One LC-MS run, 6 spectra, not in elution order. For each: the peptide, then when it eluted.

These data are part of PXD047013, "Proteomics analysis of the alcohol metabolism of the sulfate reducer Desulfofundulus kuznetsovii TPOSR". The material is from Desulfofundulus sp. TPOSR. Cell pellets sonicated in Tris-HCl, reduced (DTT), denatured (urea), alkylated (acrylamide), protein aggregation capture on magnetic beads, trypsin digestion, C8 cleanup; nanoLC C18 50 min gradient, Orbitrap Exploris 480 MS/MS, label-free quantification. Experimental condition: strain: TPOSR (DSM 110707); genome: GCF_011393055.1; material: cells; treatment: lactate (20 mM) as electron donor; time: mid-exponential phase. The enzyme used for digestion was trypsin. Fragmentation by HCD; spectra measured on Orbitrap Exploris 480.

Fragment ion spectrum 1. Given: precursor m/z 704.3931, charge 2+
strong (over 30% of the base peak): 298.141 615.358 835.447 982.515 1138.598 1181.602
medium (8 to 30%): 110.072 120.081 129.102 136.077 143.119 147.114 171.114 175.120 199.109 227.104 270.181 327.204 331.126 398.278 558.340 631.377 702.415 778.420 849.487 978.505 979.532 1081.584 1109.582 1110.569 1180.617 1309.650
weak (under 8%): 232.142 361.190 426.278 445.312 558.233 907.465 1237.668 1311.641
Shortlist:
1. GIVGVFGYGGGVIGR: 99%
Marked peaks:
175.120	y1+
232.142	y2+
558.340	y6+
615.358	y7+
778.420	y8+
835.447	y9+
982.515	y10+
1081.584	y11+
1138.598	y12+
1237.668	y13+
171.114	b2+
270.181	b3+
327.204	b4+
426.278	b5+
907.465	b10+
143.119	a2+
398.278	a5+
361.190	internal-GVFG
120.081	imm F
136.077	imm Y
Eluted at 36.7 min

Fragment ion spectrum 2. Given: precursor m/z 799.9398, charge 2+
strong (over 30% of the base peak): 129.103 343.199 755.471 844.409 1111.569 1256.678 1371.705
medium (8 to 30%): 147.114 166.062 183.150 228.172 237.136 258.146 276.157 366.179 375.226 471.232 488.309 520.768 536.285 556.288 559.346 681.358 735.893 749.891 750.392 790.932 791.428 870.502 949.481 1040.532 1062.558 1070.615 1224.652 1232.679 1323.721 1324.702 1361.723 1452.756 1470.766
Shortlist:
1. KVN[Deamidated]GESLDPVALVEK: 99%
Marked peaks:
147.114	y1+
276.157	y2+
375.226	y3+
488.309	y4+
559.346	y5+
755.471	y7+
870.502	y8+
1070.615	y10+
1256.678	y12+
1371.705	y13+
1470.766	y14+
735.893	y14++
228.172	b2+
343.199	b3+
844.409	b8+
471.232	b9++
1040.532	b10+
520.768	b10++
1111.569	b11+
556.288	b11++
1224.652	b12+
1323.721	b13+
1452.756	b14+
129.103	y1-H2O+
258.146	y2-H2O+
790.932	p-H2O++
791.428	p-NH3++
Eluted at 28.8 min

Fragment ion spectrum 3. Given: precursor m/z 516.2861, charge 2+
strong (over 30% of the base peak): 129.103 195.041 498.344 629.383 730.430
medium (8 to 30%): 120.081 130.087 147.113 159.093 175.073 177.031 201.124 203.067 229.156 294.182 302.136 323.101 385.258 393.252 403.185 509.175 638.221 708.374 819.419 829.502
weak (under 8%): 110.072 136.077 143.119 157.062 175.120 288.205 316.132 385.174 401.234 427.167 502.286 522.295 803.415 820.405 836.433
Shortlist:
1. SDVTMIRPL: 99%
Marked peaks:
229.156	y2+
385.258	y3+
498.344	y4+
629.383	y5+
730.430	y6+
829.502	y7+
203.067	b2+
302.136	b3+
403.185	b4+
803.415	b7+
385.174	b4-H2O+
175.073	a2+
201.124	internal-VT
401.234	internal-MIR
502.286	internal-TMIR
Eluted at 28.1 min

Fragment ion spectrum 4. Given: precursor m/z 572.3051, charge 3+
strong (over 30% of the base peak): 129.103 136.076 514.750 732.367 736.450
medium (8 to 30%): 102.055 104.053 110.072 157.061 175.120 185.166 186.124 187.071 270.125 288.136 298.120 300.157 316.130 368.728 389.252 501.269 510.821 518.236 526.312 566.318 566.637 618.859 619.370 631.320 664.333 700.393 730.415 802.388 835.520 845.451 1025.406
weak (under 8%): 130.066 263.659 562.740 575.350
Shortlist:
1. EWYSEGKVPLHTLR: 99%
Marked peaks:
175.120	y1+
389.252	y3+
526.312	y4+
263.659	y4++
736.450	y6+
368.728	y6++
835.520	y7+
510.821	y9++
618.859	y11++
700.393	y12++
316.130	b2+
186.124	y3-H2O++
298.120	b2-H2O+
102.055	a1+
288.136	a2+
187.071	internal-EG
110.072	imm H
136.076	imm Y
Eluted at 24.5 min

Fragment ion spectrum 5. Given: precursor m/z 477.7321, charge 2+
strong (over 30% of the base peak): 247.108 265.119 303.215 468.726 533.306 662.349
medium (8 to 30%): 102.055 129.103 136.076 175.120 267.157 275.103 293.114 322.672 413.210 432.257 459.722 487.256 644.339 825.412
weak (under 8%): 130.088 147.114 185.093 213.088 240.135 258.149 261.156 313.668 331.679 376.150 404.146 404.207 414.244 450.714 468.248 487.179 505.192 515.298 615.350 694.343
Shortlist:
1. EYETEKR: 99%
Marked peaks:
175.120	y1+
303.215	y2+
432.257	y3+
533.306	y4+
267.157	y4++
662.349	y5+
331.679	y5++
825.412	y6+
413.210	y6++
293.114	b2+
414.244	y3-H2O+
515.298	y4-H2O+
258.149	y4-H2O++
644.339	y5-H2O+
322.672	y5-H2O++
404.207	y6-H2O++
275.103	b2-H2O+
404.146	b3-H2O+
505.192	b4-H2O+
102.055	a1+
265.119	a2+
468.726	p-H2O++
136.076	imm Y
Eluted at 6.7 min

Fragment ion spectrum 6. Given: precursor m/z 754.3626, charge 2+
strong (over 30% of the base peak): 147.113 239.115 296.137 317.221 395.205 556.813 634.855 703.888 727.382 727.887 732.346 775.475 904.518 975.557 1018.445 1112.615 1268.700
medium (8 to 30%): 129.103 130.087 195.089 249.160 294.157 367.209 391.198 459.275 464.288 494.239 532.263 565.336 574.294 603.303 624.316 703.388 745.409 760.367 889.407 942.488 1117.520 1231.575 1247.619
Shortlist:
1. IYNVEEADN[Deamidated]GNLR: 98%
Marked peaks:
459.275	y4+
574.294	y5+
760.367	y7+
889.407	y8+
1018.445	y9+
1117.520	y10+
1231.575	y11+
391.198	b3+
249.160	a2+
Eluted at 21.5 min